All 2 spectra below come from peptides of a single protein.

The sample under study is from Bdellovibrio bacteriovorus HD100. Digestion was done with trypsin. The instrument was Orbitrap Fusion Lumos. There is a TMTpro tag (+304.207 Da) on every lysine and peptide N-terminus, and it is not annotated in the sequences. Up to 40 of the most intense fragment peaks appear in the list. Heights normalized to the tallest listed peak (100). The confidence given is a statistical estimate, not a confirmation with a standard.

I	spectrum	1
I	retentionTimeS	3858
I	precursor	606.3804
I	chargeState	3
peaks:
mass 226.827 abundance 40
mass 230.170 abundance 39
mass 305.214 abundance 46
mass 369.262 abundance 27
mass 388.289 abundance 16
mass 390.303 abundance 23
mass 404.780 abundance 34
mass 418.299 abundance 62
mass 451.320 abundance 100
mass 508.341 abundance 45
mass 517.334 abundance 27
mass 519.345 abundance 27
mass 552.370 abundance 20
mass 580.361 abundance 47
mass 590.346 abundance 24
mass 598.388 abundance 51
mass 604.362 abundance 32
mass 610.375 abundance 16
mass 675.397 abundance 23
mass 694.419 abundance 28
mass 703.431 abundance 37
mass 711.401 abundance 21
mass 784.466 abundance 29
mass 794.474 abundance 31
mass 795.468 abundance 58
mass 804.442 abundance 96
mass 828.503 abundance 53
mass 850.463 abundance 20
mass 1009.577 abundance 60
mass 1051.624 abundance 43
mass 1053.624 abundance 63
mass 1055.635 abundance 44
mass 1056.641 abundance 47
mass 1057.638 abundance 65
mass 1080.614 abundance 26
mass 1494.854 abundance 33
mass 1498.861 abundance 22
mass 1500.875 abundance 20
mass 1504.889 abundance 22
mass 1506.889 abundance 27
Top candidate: KAPQWFK (confident)
Assignments:
451.320  y1
1009.577  y5
598.388  y2
305.214  whole tag
404.780  b2 2+
784.466  y3
369.262  b1 2+
517.334  b4 2+
1080.614  y6
675.397  b6-NH3 2+
610.375  b5 2+

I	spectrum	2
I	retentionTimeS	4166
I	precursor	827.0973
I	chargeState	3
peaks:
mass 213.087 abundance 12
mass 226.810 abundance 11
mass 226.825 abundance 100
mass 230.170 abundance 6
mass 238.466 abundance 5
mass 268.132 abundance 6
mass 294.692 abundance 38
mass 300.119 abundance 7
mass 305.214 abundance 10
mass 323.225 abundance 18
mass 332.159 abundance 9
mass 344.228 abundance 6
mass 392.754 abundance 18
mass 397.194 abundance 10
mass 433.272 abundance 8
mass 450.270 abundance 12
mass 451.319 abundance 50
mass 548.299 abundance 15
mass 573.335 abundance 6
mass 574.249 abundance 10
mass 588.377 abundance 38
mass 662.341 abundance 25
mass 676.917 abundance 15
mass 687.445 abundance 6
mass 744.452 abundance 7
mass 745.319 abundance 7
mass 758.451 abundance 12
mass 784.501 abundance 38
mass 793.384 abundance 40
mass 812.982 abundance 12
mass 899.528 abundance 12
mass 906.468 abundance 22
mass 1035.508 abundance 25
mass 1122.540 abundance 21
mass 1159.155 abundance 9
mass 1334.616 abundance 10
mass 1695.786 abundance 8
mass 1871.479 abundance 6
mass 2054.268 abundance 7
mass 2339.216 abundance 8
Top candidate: QDNMIESPDFVDPVHK (confident)
Assignments:
451.319  y1
793.384  b4
588.377  y2
294.692  y2 2+
784.501  y4
662.341  b3
1035.508  b6
906.468  b5
1122.540  b7
392.754  y4 2+
548.299  b2
899.528  y5
213.087  int(PD)
450.270  y5 2+
574.249  int(PDFVD)
305.214  whole tag
1334.616  b9
433.272  b1
1695.786  b12
300.119  int(SPD)
344.228  y3 2+
573.335  y7 2+
687.445  y3

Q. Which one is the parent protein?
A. Putative membrane protein (Bd0152, Q6MRD6).

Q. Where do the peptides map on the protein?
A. QDNMIESPDFVDPVHK (64-79), KAPQWFK (272-278).

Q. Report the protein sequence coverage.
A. The peptides include 23 of the 397 residues of the protein (6%).